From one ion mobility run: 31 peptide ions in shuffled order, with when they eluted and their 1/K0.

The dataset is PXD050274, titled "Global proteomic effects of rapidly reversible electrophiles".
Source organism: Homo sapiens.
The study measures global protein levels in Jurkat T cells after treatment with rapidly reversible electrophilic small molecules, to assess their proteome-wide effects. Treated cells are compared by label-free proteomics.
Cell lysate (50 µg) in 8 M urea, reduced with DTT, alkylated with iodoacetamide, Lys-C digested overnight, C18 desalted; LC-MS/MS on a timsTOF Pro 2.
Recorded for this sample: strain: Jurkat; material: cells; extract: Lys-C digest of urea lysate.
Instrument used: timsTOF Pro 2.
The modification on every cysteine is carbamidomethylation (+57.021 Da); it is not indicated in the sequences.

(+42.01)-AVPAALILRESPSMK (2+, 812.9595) RT 42.3 min; 1/K0 = 1.088
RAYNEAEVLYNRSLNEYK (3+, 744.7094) RT 29.1 min; 1/K0 = 0.986
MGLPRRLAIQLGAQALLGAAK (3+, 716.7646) RT 39.4 min; 1/K0 = 0.915
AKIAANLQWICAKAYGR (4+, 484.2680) RT 18.3 min; 1/K0 = 0.779
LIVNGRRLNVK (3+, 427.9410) RT 20.9 min; 1/K0 = 0.760
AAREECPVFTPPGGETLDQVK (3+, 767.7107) RT 30.9 min; 1/K0 = 0.906
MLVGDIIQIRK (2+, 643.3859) RT 34.3 min; 1/K0 = 0.972
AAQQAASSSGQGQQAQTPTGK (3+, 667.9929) RT 13.9 min; 1/K0 = 0.853
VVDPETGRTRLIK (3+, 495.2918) RT 20.3 min; 1/K0 = 0.777
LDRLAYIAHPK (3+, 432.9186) RT 22.4 min; 1/K0 = 0.727
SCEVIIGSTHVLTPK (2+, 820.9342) RT 29.1 min; 1/K0 = 1.105
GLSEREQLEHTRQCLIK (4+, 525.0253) RT 23.0 min; 1/K0 = 0.787
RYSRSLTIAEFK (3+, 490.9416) RT 25.0 min; 1/K0 = 0.820
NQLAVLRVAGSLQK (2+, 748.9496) RT 31.8 min; 1/K0 = 1.058
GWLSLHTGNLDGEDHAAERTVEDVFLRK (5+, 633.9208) RT 38.5 min; 1/K0 = 0.848
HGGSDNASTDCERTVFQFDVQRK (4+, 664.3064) RT 26.4 min; 1/K0 = 0.895
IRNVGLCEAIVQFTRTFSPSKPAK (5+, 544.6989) RT 41.4 min; 1/K0 = 0.812
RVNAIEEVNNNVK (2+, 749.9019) RT 21.6 min; 1/K0 = 1.003
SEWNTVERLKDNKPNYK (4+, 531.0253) RT 23.9 min; 1/K0 = 0.825
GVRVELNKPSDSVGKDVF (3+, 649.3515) RT 28.5 min; 1/K0 = 0.855
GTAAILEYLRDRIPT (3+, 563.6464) RT 43.1 min; 1/K0 = 0.775
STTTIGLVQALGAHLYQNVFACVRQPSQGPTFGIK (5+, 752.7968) RT 51.1 min; 1/K0 = 0.931
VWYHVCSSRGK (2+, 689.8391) RT 19.0 min; 1/K0 = 0.959
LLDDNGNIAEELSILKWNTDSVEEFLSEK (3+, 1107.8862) RT 54.7 min; 1/K0 = 1.067
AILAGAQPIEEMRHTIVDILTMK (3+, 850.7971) RT 51.3 min; 1/K0 = 1.025
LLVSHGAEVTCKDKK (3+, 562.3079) RT 15.8 min; 1/K0 = 0.846
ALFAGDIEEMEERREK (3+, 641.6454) RT 30.4 min; 1/K0 = 0.885
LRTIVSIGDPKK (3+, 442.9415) RT 23.3 min; 1/K0 = 0.779
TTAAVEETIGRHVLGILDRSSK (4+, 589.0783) RT 37.8 min; 1/K0 = 0.833
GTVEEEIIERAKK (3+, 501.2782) RT 26.3 min; 1/K0 = 0.750
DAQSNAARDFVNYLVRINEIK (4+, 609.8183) RT 45.2 min; 1/K0 = 0.802